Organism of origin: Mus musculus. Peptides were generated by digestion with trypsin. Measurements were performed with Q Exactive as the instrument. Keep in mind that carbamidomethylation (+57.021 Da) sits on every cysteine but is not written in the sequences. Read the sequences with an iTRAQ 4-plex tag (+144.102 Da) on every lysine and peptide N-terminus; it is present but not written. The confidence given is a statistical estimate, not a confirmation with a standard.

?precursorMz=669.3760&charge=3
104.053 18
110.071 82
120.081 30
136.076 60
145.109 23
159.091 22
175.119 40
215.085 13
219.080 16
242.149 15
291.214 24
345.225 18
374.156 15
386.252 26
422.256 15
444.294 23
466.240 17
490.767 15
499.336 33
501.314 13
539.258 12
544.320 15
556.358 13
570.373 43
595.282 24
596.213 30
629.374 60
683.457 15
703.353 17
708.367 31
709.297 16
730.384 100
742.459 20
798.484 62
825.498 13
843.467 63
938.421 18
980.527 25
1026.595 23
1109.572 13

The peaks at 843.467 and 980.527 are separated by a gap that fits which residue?
The match is histidine (H): gap 137.060, residue mass 137.059.

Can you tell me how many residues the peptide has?
It has 16 residues.

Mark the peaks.
175.12 y1, 544.32 y4, 730.38 y6, 843.47 y7, 980.53 y8, 490.77 y8^2+, 1109.57 y9, 386.25 b2, 499.34 b3, 570.37 b4, 683.46 b5, 798.48 b6, 1026.60 b8, 242.15 QL internal, 110.07 immonium H, 145.11 whole tag

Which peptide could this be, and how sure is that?
1. LQLALDVEHLGEQIQR | 99%

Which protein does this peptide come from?
Conserved oligomeric Golgi complex subunit 2 (Cog2, Q921L5), residues 686 to 701.

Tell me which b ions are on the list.
b2, b3, b4, b5, b6 and b8.

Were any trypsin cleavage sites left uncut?
No missed sites.